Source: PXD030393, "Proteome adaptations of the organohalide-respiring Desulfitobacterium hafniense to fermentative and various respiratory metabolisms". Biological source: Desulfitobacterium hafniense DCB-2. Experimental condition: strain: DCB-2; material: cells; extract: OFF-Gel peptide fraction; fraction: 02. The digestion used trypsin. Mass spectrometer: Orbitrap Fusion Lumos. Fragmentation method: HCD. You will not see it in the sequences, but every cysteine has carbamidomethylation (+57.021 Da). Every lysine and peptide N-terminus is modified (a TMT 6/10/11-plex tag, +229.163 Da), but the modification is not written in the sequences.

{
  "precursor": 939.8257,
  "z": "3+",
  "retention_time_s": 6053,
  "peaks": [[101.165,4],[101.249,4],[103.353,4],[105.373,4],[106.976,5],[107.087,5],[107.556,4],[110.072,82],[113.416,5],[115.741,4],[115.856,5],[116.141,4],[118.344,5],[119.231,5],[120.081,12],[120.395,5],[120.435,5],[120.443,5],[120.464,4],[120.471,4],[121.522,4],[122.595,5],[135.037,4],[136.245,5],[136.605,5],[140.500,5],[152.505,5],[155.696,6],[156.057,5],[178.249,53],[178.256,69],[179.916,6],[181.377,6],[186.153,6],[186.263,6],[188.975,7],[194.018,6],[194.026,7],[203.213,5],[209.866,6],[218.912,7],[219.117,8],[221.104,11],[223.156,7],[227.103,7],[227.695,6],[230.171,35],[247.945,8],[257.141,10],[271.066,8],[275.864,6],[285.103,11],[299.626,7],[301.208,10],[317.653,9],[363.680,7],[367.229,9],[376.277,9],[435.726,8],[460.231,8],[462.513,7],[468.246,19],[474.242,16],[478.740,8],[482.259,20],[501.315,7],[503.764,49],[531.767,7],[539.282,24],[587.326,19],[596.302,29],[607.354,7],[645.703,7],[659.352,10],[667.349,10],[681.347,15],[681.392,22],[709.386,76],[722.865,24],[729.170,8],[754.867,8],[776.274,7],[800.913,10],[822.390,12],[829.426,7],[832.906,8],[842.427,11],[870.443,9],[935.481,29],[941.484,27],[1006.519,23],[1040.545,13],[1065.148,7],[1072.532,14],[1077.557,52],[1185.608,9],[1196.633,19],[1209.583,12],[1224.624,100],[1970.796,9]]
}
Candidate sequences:
1. EDLPADAVILNLDHHISNQNFGR (high, 90%)
Monoisotopic mass: 2816.4408 Da | Mass error: +5.1 ppm | Explained intensity: 25% | Bonds covered: 10 of 22
What each peak is:
- 110.072: immonium H
- 230.171: tag ion
- 596.302: y10-H2O²⁺
- 935.481: y8
- 941.484: b7
- 468.246: y8²⁺
- 587.326: b3
- 474.242: b2
- 1072.532: y9
- 1040.545: b8
- 822.390: y7
- 120.081: immonium F
- 1209.583: y10
- 870.443: b6
- 832.906: y14²⁺